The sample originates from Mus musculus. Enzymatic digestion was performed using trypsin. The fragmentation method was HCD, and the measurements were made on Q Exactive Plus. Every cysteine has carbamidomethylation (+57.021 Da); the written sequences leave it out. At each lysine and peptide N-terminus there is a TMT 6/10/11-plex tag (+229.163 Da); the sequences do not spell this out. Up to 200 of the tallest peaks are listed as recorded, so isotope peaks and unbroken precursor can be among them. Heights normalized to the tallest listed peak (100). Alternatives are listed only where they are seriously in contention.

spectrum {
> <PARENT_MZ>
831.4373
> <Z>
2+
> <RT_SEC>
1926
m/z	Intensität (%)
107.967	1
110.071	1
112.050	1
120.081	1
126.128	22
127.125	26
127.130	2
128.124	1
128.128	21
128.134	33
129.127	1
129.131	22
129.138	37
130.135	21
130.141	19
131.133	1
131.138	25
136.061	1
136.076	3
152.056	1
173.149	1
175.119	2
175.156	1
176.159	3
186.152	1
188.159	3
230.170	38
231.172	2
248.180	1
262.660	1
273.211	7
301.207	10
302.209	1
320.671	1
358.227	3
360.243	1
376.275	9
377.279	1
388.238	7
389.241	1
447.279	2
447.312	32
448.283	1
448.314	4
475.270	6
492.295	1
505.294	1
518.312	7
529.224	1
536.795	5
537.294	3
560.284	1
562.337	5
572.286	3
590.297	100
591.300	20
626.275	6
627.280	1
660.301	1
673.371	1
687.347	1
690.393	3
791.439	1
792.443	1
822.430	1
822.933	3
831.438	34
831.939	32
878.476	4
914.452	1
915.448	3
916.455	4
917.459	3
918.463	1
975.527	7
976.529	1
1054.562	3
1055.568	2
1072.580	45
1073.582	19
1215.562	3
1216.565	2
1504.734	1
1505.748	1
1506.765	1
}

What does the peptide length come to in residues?
The peptide is 12 residues long.

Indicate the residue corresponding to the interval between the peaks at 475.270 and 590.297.
The spacing comes out at 115.027. That corresponds to aspartate (D), residue mass 115.027.

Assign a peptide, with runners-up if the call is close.
* ASSDPPSTQDAK (prob. 0.99)

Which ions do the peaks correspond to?
y1 at 376.275, y2 at 447.312, y3 at 562.337, y4 at 690.393, y5 at 791.439, y6 at 878.476, y7 at 975.527, y8 at 1072.580, y8²⁺ at 536.795, b1 at 301.207, b2 at 388.238, b3 at 475.270, b4 at 590.297, b5 at 687.347, b10 at 1215.562, y4-NH3 at 673.371, y8-H2O at 1054.562, b4-H2O at 572.286, a1 at 273.211, a2 at 360.243, a3 at 447.279, precursor-H2O²⁺ at 822.430, precursor-NH3²⁺ at 822.933, precursor²⁺ at 831.438, int PSTQD at 529.224, int PPSTQD at 626.275, cleaved tag at 230.170, tag reporter at 126.128, tag reporter at 127.125, tag reporter at 127.130, tag reporter at 128.124, tag reporter at 128.128, tag reporter at 128.134, tag reporter at 129.127, tag reporter at 129.131, tag reporter at 129.138, tag reporter at 130.135, tag reporter at 130.141, tag reporter at 131.133, tag reporter at 131.138, cleaved tag M+1 at 231.172, b1 M+1 at 302.209, y1 M+1 at 377.279, b2 M+1 at 389.241, a3 M+1 at 448.283, y2 M+1 at 448.314, y8²⁺ M+1 at 537.294, b4 M+1 at 591.300, int PPSTQD M+1 at 627.280, y5 M+1 at 792.443, precursor²⁺ M+1 at 831.939, y7 M+1 at 976.529, y8-H2O M+1 at 1055.568, y8 M+1 at 1073.582, b10 M+1 at 1216.565

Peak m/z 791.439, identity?
You are looking at y5 at m/z 791.439, which corresponds to the last 5 residues (TQDAK), charge 1+.